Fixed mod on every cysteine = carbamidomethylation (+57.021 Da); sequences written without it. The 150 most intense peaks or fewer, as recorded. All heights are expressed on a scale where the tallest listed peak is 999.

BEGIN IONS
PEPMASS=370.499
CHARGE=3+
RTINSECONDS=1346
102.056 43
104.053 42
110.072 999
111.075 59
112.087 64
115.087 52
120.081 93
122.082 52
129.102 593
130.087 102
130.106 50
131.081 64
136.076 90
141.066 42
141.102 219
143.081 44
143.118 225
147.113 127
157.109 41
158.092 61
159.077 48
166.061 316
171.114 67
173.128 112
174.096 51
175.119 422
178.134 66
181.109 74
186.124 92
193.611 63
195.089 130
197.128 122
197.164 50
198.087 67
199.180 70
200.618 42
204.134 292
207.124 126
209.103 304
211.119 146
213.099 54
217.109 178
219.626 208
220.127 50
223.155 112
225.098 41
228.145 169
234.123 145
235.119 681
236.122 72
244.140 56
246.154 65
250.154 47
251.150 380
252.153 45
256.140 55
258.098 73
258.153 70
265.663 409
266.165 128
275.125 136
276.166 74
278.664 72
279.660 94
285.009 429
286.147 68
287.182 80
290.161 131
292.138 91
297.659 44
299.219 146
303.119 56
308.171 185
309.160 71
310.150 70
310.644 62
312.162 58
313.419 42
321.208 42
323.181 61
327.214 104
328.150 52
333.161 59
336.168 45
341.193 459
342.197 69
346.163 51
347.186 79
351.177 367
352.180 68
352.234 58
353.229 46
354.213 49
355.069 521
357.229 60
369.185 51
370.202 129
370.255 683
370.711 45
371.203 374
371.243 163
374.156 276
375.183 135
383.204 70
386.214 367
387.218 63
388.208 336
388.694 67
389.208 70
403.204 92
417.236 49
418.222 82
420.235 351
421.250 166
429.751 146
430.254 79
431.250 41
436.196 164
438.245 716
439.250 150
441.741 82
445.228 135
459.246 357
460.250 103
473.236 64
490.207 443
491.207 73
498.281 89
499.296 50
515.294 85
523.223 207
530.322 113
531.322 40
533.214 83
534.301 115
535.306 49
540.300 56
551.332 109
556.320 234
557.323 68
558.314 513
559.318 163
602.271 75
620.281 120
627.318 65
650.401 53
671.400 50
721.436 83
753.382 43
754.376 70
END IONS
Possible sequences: {"RSMDPSCTR": "probable"}
Elemental formula: C41H72N16O16S2; Measured neutral mass: 1108.475 Da; Order not shown by the fragments: R1-S2
Labelled peaks: 104.053: imm M, 112.087: imm R-NH3, 157.109: y1-H2O, 158.092: y1-NH3, 175.119: y1, 244.140: b2, 258.153: y2-H2O, 276.166: y2, 310.644: y5^2, 347.186: a3, 375.183: b3, 436.196: y3, 490.207: b4, 491.207: b4 13C, 523.223: y4, 602.271: y5-H2O, 620.281: y5

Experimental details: Taxonomy: Mus musculus. The enzyme used for digestion was trypsin.